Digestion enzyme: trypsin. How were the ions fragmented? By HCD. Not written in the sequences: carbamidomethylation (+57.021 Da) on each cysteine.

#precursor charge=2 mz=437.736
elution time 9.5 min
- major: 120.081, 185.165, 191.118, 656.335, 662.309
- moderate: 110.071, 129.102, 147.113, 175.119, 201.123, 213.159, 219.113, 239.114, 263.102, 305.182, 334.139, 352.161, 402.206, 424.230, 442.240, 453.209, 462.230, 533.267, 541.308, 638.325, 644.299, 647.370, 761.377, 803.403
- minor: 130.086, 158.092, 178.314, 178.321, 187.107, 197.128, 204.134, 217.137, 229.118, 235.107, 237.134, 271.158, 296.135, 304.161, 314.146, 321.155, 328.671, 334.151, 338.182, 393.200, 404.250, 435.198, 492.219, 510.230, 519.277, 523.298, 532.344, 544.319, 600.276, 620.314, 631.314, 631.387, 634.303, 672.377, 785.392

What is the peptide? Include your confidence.
LVEAGTER, 0.99

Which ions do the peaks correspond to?
y1 175.119, y2 304.161, y4 462.230, y5 533.267, y6 662.309, y7 761.377, b2 213.159, y1-NH3 158.092, y6-H2O 644.299, a2 185.165
Apparently also in the isolation window: AFDVHTGK (2+), giving y1 147.113, y2 204.134, b2 219.113, y3 305.182, b3 334.139, y4 442.240, y5 541.308, y6 656.335, y7 803.403